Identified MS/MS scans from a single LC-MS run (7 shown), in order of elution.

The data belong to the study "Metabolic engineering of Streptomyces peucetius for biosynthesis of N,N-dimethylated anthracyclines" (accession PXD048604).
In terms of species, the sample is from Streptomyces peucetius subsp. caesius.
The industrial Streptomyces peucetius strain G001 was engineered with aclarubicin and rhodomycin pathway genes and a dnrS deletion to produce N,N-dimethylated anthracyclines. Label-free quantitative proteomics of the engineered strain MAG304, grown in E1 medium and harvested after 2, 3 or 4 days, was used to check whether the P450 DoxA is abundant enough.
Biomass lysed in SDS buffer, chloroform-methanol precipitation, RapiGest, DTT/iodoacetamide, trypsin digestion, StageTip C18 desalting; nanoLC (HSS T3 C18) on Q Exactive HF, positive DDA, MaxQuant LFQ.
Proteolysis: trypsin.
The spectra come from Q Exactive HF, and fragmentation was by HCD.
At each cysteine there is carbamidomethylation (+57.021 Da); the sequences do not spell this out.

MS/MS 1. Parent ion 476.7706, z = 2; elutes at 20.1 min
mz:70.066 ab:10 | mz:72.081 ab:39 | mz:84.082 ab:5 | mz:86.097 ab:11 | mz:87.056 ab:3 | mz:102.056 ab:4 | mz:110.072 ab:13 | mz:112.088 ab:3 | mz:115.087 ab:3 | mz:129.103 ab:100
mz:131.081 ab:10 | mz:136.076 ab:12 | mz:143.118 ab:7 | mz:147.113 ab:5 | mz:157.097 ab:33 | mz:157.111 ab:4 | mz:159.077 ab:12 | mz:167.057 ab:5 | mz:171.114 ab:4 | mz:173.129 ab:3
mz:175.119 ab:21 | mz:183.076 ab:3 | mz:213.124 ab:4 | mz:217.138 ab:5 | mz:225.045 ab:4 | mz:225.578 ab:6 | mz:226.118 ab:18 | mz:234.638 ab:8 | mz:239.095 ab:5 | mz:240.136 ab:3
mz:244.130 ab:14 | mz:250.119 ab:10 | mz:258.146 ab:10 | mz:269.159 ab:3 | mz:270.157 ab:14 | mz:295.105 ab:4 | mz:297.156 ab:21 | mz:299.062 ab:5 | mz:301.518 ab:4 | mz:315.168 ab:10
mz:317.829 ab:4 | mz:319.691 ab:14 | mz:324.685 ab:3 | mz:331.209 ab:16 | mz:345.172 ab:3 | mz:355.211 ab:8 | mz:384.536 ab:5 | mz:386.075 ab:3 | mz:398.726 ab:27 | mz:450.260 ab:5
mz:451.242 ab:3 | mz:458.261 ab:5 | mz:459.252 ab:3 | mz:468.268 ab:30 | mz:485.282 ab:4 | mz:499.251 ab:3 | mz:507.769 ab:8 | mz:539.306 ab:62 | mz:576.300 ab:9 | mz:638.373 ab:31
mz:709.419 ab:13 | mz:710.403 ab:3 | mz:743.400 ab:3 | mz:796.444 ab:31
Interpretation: GVSAVAHGVR (confidence 0.99)
Peak assignments: 72.081 immonium V; 110.072 immonium H; 112.088 immonium R-NH3; 129.103 a(2); 131.081 int. SA-CO; 143.118 int. AV-CO; 157.097 b(2); 159.077 int. SA; 171.114 int. AV; 175.119 y(1); 226.118 b(3)-H2O; 240.136 int. VSA-H2O; 244.130 b(3); 258.146 int. VSA; 270.157 y(5)²⁺; 297.156 b(4)-H2O; 315.168 b(4); 319.691 y(6)²⁺; 331.209 y(3); 355.211 y(7)²⁺; 398.726 y(8)²⁺; 450.260 y(4)-H2O; 451.242 y(4)-NH3; 468.268 y(4); 539.306 y(5); 638.373 y(6); 796.444 y(8)

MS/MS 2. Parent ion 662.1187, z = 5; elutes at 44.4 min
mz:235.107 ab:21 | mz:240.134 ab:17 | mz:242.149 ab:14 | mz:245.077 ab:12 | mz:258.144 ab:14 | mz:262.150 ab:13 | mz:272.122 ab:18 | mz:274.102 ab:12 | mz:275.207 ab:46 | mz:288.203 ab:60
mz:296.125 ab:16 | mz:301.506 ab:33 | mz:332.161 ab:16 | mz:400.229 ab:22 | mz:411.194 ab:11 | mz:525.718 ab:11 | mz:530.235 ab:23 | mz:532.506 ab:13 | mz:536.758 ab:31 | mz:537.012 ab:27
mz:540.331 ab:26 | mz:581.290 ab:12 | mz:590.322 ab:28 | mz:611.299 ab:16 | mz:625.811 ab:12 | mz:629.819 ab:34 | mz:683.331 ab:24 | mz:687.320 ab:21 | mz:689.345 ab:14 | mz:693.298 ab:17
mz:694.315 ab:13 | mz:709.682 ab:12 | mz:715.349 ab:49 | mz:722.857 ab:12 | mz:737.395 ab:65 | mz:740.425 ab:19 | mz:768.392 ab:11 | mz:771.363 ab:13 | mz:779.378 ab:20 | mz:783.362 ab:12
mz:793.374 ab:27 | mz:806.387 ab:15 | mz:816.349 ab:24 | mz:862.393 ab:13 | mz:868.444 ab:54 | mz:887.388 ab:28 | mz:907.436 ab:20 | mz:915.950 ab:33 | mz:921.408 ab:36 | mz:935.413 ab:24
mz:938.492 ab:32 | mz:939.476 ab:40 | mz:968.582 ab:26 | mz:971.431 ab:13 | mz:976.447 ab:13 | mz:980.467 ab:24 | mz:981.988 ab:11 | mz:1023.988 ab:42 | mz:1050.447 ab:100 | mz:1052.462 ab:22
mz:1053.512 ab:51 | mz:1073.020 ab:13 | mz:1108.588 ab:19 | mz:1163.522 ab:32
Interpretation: YASAHYLDELPSEGSELGHGFRDEELEKK (confidence 0.90)
Peak assignments: 235.107 b(2); 274.102 int. SEG; 275.207 y(2); 530.235 b(5); 625.811 y(10)²⁺; 693.298 b(6); 715.349 y(19)³⁺; 722.857 y(12)²⁺; 806.387 b(7); 907.436 y(16)-NH3²⁺; 915.950 y(16)²⁺; 921.408 b(8); 980.467 y(17)²⁺; 1023.988 y(18)²⁺; 1050.447 b(9); 1163.522 b(10)
Probable second peptide in the scan: GNVNAMFTNLSR (2+, m/z 662.33): 262.150 y(2); 590.322 y(5); 737.395 y(6); 939.476 y(8); 1053.512 y(9)

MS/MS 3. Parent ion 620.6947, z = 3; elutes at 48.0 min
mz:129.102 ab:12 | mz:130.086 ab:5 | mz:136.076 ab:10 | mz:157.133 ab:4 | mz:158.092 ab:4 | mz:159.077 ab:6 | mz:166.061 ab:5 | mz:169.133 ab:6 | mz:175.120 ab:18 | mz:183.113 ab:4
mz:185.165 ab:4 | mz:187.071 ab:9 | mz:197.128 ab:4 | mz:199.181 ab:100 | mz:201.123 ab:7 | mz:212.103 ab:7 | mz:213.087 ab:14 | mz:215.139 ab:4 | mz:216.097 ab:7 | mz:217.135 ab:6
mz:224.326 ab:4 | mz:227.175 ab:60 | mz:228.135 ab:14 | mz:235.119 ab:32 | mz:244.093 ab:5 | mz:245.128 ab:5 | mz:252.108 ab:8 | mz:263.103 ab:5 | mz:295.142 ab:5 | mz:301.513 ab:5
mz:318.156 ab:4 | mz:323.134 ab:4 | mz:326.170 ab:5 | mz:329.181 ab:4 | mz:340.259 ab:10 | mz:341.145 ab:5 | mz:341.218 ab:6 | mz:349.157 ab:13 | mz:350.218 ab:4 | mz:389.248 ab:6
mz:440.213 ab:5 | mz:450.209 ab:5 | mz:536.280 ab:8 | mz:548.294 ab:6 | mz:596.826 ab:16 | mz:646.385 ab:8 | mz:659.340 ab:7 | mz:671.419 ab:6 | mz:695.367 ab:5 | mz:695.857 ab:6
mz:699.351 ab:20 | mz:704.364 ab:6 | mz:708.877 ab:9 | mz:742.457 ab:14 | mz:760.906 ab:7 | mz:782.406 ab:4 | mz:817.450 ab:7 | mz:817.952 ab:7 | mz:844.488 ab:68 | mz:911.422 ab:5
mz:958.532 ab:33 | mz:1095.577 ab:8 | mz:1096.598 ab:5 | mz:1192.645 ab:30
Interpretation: LLLINTPHNPTGTVLTR (confidence 0.99)
Peak assignments: 158.092 y(1)-NH3; 159.077 int. TG; 175.120 y(1); 183.113 int. TV-H2O; 197.128 int. LT-H2O; 199.181 a(2); 201.123 int. TV; 212.103 int. NP; 215.139 int. LT; 216.097 int. NT; 227.175 b(2); 228.135 int. IN; 235.119 int. PH; 252.108 int. HN; 329.181 int. INT; 340.259 b(3); 341.218 int. LIN; 389.248 y(3); 450.209 int. NTPH; 548.294 y(10)²⁺; 596.826 y(11)²⁺; 646.385 y(6); 695.367 y(13)-H2O²⁺; 695.857 y(13)-NH3²⁺; 704.364 y(13)²⁺; 760.906 y(14)²⁺; 817.450 y(15)²⁺; 817.952 y(15)²⁺ isotope; 844.488 y(8); 958.532 y(9); 1095.577 y(10); 1096.598 b(10)-NH3; 1192.645 y(11)

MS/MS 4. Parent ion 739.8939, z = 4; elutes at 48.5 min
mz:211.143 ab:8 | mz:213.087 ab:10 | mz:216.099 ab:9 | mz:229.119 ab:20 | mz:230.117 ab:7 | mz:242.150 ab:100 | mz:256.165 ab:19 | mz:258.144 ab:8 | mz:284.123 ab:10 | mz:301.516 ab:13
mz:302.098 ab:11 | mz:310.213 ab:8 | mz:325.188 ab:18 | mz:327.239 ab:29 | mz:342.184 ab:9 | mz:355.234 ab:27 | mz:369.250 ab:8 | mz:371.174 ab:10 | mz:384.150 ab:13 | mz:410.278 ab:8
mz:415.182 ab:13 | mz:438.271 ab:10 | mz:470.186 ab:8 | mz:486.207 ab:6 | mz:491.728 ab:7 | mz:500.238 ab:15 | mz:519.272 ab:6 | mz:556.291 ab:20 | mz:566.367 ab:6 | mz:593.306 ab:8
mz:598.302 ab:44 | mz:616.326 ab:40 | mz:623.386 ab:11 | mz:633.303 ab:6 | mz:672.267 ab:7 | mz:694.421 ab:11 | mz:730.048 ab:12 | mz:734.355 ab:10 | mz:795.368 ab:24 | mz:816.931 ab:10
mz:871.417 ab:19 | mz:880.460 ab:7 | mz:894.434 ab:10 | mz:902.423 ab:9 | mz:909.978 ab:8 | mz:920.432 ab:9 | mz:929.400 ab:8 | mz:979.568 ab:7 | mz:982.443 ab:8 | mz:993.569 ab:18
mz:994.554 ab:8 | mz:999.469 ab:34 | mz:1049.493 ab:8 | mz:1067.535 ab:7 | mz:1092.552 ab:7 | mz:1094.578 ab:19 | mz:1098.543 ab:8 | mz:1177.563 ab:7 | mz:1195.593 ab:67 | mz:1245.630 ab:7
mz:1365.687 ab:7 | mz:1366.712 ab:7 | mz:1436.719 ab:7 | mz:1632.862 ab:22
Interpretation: VAALIDADPAMAGKPVAGIPVQHTDELEK (confidence 0.90)
Peak assignments: 211.143 int. IP; 213.087 int. DP; 229.119 int. ID; 242.150 b(3); 256.165 int. AAL; 258.144 y(2)-H2O; 284.123 int. ADP; 302.098 int. DAD; 310.213 int. IPV; 325.188 int. PVQ; 327.239 a(4); 355.234 b(4); 369.250 int. AALI; 371.174 int. PAMA; 415.182 int. IDAD; 438.271 int. IPVQ; 491.728 y(8)-NH3²⁺; 500.238 y(8)²⁺; 556.291 int. PAMAGK; 598.302 y(10)²⁺; 633.303 y(5); 730.048 y(21)³⁺; 734.355 y(6); 816.931 y(15)²⁺; 871.417 y(7); 982.443 y(8)-NH3; 999.469 y(8); 1094.578 y(21)²⁺; 1098.543 y(9); 1177.563 y(10)-H2O; 1195.593 y(10); 1365.687 y(12); 1436.719 y(13); 1632.862 y(15)

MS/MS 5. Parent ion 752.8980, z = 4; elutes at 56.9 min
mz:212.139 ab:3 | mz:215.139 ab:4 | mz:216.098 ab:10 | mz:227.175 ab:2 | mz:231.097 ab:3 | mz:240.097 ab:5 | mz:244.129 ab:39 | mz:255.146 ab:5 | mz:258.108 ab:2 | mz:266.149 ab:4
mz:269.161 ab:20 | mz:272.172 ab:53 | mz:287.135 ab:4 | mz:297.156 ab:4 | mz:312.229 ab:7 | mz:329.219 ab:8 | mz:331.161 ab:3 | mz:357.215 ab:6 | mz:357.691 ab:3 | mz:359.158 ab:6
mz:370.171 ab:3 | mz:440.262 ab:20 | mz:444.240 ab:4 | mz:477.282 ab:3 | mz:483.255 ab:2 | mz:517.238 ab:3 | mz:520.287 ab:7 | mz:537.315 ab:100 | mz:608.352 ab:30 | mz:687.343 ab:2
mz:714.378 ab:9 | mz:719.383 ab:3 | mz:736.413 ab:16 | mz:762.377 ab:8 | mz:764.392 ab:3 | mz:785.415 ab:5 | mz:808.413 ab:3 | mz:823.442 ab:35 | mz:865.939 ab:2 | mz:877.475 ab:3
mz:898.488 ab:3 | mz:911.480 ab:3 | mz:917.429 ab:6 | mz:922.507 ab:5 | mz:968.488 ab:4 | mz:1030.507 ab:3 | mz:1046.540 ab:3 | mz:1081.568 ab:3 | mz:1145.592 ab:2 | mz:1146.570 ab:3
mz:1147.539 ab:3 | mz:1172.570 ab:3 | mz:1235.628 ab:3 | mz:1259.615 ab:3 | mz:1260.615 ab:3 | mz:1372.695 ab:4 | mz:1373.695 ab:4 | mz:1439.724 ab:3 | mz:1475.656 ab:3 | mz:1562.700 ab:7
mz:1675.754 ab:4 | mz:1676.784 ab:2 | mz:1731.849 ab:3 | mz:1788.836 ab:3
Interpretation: TAAISGFGFGGTNAHLILTEQVSQAPPAPR (confidence 0.90)
Peak assignments: 215.139 int. LT; 216.098 int. TN; 227.175 int. LI; 231.097 int. TE; 240.097 int. EQ-H2O; 244.129 b(3); 255.146 y(2)-NH3; 258.108 int. EQ; 266.149 int. APP; 269.161 y(5)²⁺; 272.172 y(2); 287.135 int. TNA; 297.156 int. QAP; 329.219 a(4); 357.215 b(4); 359.158 int. TEQ; 440.262 y(4); 483.255 b(6)-H2O; 520.287 y(5)-NH3; 537.315 y(5); 608.352 y(6); 687.343 b(8)-H2O; 719.383 y(7)-NH3; 736.413 y(7); 808.413 b(17)²⁺; 823.442 y(8); 922.507 y(9)

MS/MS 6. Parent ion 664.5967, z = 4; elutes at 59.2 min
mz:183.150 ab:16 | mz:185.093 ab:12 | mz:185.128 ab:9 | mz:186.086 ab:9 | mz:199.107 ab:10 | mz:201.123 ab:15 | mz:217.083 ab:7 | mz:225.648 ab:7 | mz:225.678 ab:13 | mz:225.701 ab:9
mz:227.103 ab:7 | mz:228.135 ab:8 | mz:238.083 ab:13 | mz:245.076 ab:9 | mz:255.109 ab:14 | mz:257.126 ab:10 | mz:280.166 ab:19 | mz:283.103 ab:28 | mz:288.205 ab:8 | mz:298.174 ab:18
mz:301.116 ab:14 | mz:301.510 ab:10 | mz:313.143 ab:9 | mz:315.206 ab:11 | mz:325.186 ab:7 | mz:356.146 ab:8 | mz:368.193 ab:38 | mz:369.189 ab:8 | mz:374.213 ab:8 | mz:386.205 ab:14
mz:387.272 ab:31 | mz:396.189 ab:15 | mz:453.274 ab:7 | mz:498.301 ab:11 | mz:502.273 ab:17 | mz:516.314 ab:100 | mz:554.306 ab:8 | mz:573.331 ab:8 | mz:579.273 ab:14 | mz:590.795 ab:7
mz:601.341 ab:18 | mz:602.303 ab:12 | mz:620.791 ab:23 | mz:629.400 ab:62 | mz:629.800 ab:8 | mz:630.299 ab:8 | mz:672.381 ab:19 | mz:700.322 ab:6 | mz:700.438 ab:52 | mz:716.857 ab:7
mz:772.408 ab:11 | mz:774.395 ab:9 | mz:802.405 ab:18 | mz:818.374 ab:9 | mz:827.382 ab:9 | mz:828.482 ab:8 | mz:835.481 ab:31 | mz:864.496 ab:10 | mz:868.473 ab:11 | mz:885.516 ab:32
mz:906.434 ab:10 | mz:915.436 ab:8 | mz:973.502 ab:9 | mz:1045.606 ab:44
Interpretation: EGGGIPSLVHMHPEETVGQAIEVLR (confidence 0.90)
Peak assignments: 228.135 int. GGI; 257.126 int. GQA; 283.103 b(4)-H2O; 288.205 y(2); 301.116 b(4); 315.206 y(5)²⁺; 325.186 int. GGIP; 356.146 int. PEE; 386.205 int. TVGQ; 387.272 y(3); 396.189 b(5)-H2O; 498.301 y(4)-H2O; 516.314 y(4); 629.400 y(5); 700.438 y(6); 827.382 b(16)-H2O²⁺; 885.516 y(8)

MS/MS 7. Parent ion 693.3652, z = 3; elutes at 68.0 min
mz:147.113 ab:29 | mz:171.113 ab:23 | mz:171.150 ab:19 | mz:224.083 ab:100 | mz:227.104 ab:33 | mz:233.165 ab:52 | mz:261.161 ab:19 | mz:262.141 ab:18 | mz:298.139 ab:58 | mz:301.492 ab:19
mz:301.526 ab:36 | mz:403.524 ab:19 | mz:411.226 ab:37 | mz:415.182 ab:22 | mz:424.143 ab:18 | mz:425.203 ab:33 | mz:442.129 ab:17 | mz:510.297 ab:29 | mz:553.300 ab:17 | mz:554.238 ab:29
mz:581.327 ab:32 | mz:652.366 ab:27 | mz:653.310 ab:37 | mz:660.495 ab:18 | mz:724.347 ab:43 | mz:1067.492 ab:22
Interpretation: FIPEALVAAVDEVAVEYDK (confidence 0.90)
Peak assignments: 147.113 y(1); 233.165 a(2); 261.161 b(2); 262.141 y(2); 298.139 int. PEA; 411.226 int. IPEA; 415.182 int. AVDE; 425.203 y(3); 554.238 y(4); 581.327 int. PEALVA; 653.310 y(5); 724.347 y(6); 1067.492 y(9)